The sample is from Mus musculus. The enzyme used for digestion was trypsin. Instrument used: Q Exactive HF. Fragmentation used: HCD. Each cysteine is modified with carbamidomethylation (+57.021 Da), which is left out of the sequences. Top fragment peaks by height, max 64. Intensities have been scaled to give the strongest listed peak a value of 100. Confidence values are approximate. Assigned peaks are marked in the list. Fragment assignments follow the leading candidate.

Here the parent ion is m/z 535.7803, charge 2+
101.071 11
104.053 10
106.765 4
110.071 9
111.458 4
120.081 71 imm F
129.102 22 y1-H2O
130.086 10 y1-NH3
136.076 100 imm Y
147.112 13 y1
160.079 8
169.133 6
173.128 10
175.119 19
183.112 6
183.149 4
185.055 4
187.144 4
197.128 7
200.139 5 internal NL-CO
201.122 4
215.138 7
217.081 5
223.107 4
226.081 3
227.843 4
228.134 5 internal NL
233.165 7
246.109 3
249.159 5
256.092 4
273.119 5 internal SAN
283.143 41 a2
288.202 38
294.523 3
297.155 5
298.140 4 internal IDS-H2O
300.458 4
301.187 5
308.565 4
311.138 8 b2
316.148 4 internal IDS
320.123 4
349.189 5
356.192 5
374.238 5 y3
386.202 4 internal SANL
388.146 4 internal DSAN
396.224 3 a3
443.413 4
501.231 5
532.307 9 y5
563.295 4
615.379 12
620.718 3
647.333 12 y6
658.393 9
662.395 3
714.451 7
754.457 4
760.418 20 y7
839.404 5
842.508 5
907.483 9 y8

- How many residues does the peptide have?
  Residues: 9.

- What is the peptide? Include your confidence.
  1) YFIDSANLK [99%]